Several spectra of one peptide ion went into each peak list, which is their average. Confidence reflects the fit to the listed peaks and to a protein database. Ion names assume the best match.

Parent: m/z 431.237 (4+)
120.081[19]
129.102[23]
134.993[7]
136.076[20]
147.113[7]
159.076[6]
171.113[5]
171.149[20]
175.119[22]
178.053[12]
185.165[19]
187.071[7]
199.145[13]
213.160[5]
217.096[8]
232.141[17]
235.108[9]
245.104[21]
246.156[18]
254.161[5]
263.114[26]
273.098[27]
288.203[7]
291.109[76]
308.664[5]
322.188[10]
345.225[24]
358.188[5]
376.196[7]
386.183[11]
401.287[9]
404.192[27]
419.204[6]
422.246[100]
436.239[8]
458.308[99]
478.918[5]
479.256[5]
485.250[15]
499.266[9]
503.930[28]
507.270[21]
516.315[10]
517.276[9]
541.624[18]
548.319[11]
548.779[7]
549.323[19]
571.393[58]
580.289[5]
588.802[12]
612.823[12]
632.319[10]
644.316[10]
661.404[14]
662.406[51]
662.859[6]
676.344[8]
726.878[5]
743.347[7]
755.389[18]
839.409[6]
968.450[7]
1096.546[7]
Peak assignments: Y immonium at 136.076 | y1 at 175.119 | a2 at 185.165 | b2 at 213.160 | y2 at 288.203 | y3 at 401.287 | b12^3+ at 478.918 | b12^3+ isotope at 479.256 | y12^3+ at 503.930 | y4 at 516.315 | y13^3+ at 541.624 | y8^2+ at 548.779 | y9^2+ at 612.823 | y5 at 676.344 | y11^2+ at 726.878 | y12^2+ at 755.389 | y6 at 839.409 | y7 at 968.450 | y8 at 1096.546
Assignment: VLGEVKKEYC[+57.0215]DLLR
Confidence: 99%
Competing matches: none in contention
Modifications: carbamidomethylation on C10
Calculated monoisotopic mass: 1720.9182 Da
Bond coverage: 12 of 13
Source protein: GMP synthase [glutamine-hydrolyzing] (guaA, P04079)
Taxon: Escherichia coli
Order taken from the database: E4-V5

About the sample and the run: The biological source of the sample is Escherichia coli. These are HCD spectra.